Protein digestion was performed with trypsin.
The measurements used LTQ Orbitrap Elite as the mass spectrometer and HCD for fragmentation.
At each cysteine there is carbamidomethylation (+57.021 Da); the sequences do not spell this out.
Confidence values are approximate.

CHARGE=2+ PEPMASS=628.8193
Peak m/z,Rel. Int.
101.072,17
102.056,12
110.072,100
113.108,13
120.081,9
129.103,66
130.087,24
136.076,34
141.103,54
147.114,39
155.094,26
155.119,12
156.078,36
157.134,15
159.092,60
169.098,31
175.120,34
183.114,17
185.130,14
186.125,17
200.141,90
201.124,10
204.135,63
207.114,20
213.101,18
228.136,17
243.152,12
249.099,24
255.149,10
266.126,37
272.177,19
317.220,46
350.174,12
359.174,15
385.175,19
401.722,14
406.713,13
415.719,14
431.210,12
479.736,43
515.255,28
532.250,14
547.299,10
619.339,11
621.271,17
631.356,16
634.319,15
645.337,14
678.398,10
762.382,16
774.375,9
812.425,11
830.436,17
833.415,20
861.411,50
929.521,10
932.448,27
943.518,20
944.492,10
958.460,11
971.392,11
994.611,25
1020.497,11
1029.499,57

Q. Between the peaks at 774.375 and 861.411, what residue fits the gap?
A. The gap comes to 87.036. The residue that fits is serine (S), residue mass 87.032.

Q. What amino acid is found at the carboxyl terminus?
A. Arginine, R.

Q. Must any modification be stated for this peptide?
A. No modifications to list.

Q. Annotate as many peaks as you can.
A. {"175.120": "y1 +R", "532.250": "y4 +ENN", "645.337": "y5 +I", "774.375": "y6 +E", "861.411": "y7 +S", "431.210": "y7(2+)", "932.448": "y8 +A", "1029.499": "y9 +P", "515.255": "y9(2+)", "228.136": "b2 +NL", "200.141": "a2", "385.175": "int. PASE", "102.056": "Imm-E"}

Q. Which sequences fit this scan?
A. NLPASEIENNR - secure, 99%